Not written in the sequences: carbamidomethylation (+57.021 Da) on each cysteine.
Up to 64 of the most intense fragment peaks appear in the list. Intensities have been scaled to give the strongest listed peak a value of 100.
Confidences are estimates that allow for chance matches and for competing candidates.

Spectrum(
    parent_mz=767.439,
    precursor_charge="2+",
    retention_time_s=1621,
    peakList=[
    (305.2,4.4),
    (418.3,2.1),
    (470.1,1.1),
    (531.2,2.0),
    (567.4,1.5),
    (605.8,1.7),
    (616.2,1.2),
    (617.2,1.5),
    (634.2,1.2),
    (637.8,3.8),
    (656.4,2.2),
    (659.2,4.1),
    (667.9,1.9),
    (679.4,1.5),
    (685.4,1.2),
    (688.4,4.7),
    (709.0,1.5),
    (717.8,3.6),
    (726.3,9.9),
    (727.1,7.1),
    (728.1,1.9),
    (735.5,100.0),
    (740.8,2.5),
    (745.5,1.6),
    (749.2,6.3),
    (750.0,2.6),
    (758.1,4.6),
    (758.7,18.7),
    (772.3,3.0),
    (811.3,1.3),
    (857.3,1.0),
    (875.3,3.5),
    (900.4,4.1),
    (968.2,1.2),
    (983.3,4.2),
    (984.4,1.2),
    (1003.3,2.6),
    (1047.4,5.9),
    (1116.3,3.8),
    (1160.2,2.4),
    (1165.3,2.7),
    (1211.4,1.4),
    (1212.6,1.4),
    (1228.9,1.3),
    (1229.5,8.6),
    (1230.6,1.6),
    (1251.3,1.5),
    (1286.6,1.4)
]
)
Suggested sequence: GTTNLM[+15.9949]KIQLIGTK
Confidence: 0.99
Could also be: nothing close
PTMs: oxidation on M6
Share of listed intensity explained: 20%
Organism: Trichococcus patagoniensis
Residues whose order the peaks leave open: G1-T2, N4-L5, G12-K14
Annotation: 418.3 y4+ | 531.2 y5+ | 659.2 y6+ | 772.3 y7+ | 900.4 y8+ | 1047.4 y9+ | 637.8 y11++ | 688.4 y12++ | 875.3 b8+ | 1003.3 b9+ | 1116.3 b10+ | 1229.5 b11+ | 470.1 b5-NH3+ | 1230.6 b11+ isotope

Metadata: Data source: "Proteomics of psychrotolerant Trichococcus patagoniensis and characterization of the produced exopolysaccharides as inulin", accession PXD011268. organism=Trichococcus patagoniensis. Proteolytic enzyme: trypsin. Recorded with CID fragmentation (instrument: LTQ Orbitrap). Fragment tolerance: 0.5 m/z.